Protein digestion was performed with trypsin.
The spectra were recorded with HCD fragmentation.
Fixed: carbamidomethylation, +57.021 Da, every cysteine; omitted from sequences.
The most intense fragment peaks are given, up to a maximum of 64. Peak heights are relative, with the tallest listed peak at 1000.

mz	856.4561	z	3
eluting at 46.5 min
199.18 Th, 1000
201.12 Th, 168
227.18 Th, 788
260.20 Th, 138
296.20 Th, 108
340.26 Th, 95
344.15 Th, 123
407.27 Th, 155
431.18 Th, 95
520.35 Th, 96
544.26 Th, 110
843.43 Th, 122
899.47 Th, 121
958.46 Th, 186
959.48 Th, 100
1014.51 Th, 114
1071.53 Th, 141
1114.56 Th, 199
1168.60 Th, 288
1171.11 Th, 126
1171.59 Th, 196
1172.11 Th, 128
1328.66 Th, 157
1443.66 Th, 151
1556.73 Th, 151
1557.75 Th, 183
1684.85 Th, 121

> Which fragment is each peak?
y2 +LK 260.20
y3 +F 407.27
y4 +I 520.35
y7 +CYD 958.46
y9 +PL 1168.60
y10 +C 1328.66
y11 +D 1443.66
y12 +L 1556.73
y13 +K 1684.85
y14^2+ +I 899.47
y16^2+ +DD 1014.51
y18^2+ +SL 1114.56
y19^2+ +L 1171.11
b2 +IL 227.18
b3 +L 340.26
a2 199.18
int(LS) 201.12
int(LDD) 344.15

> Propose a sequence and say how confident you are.
ILLSLDDIKLDCPLCYDIFLK
Est. probability: 0.99

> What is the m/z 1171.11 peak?
Peak at m/z 1171.11, assigned y19^2+: the last 19 residues (LSLDDIKLDCPLCYDIFLK), charge 2+.

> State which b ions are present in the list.
b2 and b3.

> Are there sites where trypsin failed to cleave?
Missed cleavage count: 1; located after K9.

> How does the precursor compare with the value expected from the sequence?
Using the theoretical m/z of 856.4548, one obtains an error of +1.5 ppm.